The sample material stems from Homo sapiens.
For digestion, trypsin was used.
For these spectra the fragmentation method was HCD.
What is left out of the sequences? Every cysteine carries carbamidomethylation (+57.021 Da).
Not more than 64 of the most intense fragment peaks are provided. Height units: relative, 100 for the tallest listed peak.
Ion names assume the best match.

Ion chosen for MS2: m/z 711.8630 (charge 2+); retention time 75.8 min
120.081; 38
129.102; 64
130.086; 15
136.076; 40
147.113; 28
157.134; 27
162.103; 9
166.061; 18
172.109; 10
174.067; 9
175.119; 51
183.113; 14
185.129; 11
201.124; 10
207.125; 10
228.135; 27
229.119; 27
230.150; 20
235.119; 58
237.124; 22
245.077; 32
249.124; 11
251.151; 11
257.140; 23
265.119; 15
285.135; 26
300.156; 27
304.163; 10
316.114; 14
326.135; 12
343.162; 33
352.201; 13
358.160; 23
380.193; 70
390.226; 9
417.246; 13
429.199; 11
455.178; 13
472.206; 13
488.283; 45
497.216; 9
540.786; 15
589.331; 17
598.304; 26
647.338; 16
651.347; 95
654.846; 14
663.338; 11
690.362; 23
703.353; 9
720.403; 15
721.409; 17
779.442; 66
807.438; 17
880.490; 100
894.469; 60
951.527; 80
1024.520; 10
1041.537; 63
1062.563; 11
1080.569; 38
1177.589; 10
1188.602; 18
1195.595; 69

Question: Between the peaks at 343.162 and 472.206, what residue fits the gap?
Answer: Between the peaks lies a gap of 129.044, matching glutamate (E), for which the residue mass is 129.043.

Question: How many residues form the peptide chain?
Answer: Peptide length = 12 residues.

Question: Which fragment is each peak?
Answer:
| m/z | ion |
|---|---|
| 175.119 | y1 +R |
| 304.163 | y2 +E |
| 417.246 | y3 +L |
| 488.283 | y4 +A |
| 651.347 | y5 +Y |
| 779.442 | y6 +K |
| 390.226 | y6++ |
| 880.490 | y7 +T |
| 951.527 | y8 +A |
| 1080.569 | y9 +E |
| 540.786 | y9++ |
| 1195.595 | y10 +D |
| 598.304 | y10++ |
| 654.846 | y11++ +L |
| 228.135 | b2 +[Carbamyl]-AL |
| 343.162 | b3 +D |
| 472.206 | b4 +E |
| 1062.563 | y9-H2O |
| 1177.589 | y10-H2O |
| 703.353 | prec-NH3++ |
| 157.134 | AL-CO internal |
| 185.129 | AL internal |
| 201.124 | LD-CO internal |
| 229.119 | LD internal |
| 230.150 | TK internal |
| 245.077 | DE internal |
| 316.114 | DEA internal |
| 358.160 | LDE internal |
| 429.199 | LDEA internal |
| 136.076 | immonium Y |

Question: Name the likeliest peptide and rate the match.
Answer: [Carbamyl]-ALDEATKYALER (0.99)